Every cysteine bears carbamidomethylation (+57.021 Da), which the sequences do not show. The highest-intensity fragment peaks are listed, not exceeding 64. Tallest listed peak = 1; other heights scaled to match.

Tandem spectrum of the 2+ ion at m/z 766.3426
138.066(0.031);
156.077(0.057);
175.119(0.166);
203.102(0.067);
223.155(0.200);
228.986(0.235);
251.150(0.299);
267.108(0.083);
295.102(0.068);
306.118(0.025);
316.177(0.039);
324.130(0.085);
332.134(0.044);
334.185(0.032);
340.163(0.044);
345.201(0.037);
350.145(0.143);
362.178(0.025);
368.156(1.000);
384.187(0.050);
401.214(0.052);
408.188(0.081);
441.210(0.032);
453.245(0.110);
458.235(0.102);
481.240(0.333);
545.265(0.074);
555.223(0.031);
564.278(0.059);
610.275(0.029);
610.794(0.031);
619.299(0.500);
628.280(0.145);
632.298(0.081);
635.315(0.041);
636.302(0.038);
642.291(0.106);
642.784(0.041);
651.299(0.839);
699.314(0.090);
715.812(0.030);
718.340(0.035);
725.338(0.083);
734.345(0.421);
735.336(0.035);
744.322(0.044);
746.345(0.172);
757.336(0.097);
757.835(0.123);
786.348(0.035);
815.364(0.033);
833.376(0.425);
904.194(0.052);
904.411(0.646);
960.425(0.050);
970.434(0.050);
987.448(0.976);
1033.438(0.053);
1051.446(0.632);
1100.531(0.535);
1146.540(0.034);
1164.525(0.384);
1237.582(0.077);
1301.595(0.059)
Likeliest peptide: TEHLM[+15.9949]ASNSSGPER
Posterior probability: 0.99
Runners-up: n/a
Mods: oxidation on M5
Chemical formula: C60H98N20O25S
Calculated mass: 1530.6733 Da
Error: -1.7 ppm
Backbone bonds with an ion: 12 of 13
Precursor neutral mass: 1530.671 Da
Residues whose order the peaks leave open: P12-E13
Annotated peaks: 175.119 is y1, 401.214 is y3, 458.235 is y4, 545.265 is y5, 632.298 is y6, 746.345 is y7, 833.376 is y8, 904.411 is y9, 1051.446 is y10, 1164.525 is y11, 1301.595 is y12, 651.299 is y12(2+), 715.812 is y13(2+), 368.156 is b3, 481.240 is b4, 628.280 is b5, 699.314 is b6, 786.348 is b7, 384.187 is y3-NH3, 441.210 is y4-NH3, 815.364 is y8-H2O, 408.188 is y8-H2O(2+), 987.448 is y10-CH4SO, 1033.438 is y10-H2O, 1100.531 is y11-CH4SO, 619.299 is y12-CH4SO(2+), 642.291 is y12-H2O(2+), 642.784 is y12-NH3(2+), 350.145 is b3-H2O, 564.278 is b5-CH4SO, 635.315 is b6-CH4SO, 203.102 is a2, 340.163 is a3, 453.245 is a4, 734.345 is precursor-CH4SO(2+), 757.336 is precursor-H2O(2+), 757.835 is precursor-NH3(2+), 223.155 is int(HL-CO), 251.150 is int(HL), 267.108 is int(EH)

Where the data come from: Experimental condition: organism: Metallosphaera javensis and Candidatus Micrarchaeota ARM-1; material: whole cells; treatment: co-culture with symbiont ARM-1. Digestion of the proteins employed trypsin. Fragment spectra were generated by HCD and measured on Orbitrap Exploris 480.